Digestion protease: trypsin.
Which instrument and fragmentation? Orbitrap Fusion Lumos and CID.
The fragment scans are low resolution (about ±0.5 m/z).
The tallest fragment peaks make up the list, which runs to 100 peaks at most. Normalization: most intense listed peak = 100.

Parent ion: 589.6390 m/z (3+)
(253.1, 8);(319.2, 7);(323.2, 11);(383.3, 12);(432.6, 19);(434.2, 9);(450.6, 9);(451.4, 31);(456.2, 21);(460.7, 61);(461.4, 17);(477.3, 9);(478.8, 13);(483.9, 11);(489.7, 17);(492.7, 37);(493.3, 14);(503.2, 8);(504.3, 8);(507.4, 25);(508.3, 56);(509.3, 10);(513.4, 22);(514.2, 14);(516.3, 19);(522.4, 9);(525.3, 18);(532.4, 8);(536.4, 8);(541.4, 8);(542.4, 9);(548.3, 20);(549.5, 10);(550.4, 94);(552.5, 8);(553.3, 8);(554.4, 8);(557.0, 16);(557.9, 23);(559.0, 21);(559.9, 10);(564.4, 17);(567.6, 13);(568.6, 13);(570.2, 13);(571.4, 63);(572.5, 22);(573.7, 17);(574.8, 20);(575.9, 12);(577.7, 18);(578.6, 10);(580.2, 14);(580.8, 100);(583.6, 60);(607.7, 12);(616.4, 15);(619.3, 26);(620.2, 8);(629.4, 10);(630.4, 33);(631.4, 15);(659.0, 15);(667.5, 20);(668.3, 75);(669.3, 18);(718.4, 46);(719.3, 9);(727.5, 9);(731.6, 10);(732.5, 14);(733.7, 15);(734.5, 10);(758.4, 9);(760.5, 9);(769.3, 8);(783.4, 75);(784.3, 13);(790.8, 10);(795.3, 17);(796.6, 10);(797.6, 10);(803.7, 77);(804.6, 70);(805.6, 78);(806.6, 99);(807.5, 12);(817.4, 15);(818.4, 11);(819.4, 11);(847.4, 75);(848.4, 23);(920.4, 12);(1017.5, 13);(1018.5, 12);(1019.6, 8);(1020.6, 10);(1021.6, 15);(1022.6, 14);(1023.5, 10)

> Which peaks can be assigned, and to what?
451.4 = y1 +K(+304.21), 508.3 = y2 +G, 668.3 = y3 +C(+57.02), 783.4 = y4 +D, 920.4 = y5 +H, 460.7 = y5(2+), 525.3 = y6(2+) +E, 574.8 = y7(2+) +V, 667.5 = y9(2+) +NA, 434.2 = b1 +(+304.21)-E, 548.3 = b2 +N, 619.3 = b3 +A, 718.4 = b4 +V, 847.4 = b5 +E, 492.7 = b6(2+) +H, 550.4 = b7(2+) +D, 630.4 = b8(2+) +C(+57.02), 583.6 = precursor-H2O(3+), 509.3 = y2 13C, 620.2 = b3 13C, 669.3 = y3 13C, 719.3 = b4 13C, 784.3 = y4 13C, 848.4 = b5 13C

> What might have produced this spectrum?
(+304.21)-ENAVEHDC(+57.02)GK(+304.21) - 99%

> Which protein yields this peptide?
Semaphorin-5A (Sema5a, D3ZTD8), residues 235 to 244.

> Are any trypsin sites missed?
There are none.

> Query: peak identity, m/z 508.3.
That's y2 at m/z 508.3, in other words the last 2 residues (GK), charge 1+.

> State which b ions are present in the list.
b1, b2, b3, b4, b5, b6, b7 and b8.